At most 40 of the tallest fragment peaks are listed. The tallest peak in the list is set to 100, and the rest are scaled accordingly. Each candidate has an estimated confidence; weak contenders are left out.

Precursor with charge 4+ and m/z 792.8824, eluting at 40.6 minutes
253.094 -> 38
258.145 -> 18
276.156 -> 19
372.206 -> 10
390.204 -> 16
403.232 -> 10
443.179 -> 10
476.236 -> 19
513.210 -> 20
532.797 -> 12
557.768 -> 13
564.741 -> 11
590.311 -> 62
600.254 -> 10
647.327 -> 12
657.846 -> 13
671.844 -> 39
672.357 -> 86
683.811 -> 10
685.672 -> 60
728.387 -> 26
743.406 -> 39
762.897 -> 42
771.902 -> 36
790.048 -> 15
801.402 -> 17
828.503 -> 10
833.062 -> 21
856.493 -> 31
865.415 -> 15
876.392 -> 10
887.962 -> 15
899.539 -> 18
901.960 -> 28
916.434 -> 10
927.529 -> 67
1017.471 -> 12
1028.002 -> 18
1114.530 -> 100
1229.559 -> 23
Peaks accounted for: 276.156: y2+, 476.236: y4+, 801.402: y7+, 916.434: y8+, 1017.471: y9+, 1114.530: y10+, 557.768: y10++, 1229.559: y11+, 683.811: y12++, 743.406: b7+, 372.206: b7++, 856.493: b8+, 927.529: b9+, 532.797: b10++, 590.311: b11++, 671.844: b12++, 728.387: b13++, 771.902: b14++, 901.960: b16++, 647.327: b17+++, 1028.002: b18++, 685.672: b18+++, 790.048: b21+++, 833.062: b22+++, 865.415: b23+++, 258.145: y2-H2O+, 762.897: b14-H2O++, 899.539: a9+, 253.094: HD internal, 443.179: PTDE internal, 513.210: PYHD internal
Top candidate: RITATEALAHDYLSPYHDPTDEPVAEEK - 99%
PTMs: none; Monoisotopic mass: 3167.5047 Da; Explained intensity: 83%; Bonds covered: 18 of 27; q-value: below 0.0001; Protein's organism: Gibberella zeae; Residues the ladder does not order: R1-A7, P15-Y16, A25-E26, E27-K28

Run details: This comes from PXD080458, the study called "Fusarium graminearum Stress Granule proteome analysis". The sample derives from Fusarium graminearum. Recorded for this sample: extract: stress granule-enriched fraction. Proteins were cut into peptides with trypsin. The mass spectrometer used for acquisition was Q Exactive.